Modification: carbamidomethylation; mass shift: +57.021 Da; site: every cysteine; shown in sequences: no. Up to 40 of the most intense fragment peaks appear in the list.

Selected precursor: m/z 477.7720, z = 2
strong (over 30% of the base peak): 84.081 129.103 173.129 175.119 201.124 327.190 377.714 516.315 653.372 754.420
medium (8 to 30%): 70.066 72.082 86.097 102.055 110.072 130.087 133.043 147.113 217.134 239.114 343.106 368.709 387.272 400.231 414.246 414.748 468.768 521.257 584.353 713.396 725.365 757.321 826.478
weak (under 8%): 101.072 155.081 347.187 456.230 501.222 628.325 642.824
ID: SLTHELVR (very high)
Modified residues: none
Chemical formula: C41H71N13O13
Mass error: +0.0 ppm
Bonds covered: 5 of 7
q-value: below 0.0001
Interpreted peaks: {"72.082": "V immonium", "86.097": "L/I immonium", "102.055": "E immonium", "110.072": "H immonium", "173.129": "a2", "175.119": "y1", "201.124": "b2", "239.114": "int TH", "327.190": "y5^2", "368.709": "y6-H2O^2", "377.714": "y6^2", "387.272": "y3", "468.768": "precursor-H2O^2", "516.315": "y4", "653.372": "y5", "754.420": "y6"}

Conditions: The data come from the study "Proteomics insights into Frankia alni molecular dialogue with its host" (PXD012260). Sampled organism(s): Frankia alni ACN14a. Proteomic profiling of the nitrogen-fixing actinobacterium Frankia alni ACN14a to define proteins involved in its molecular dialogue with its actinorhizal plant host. Proteins were proteolysed with trypsin. Mass spectrometer used: Q Exactive.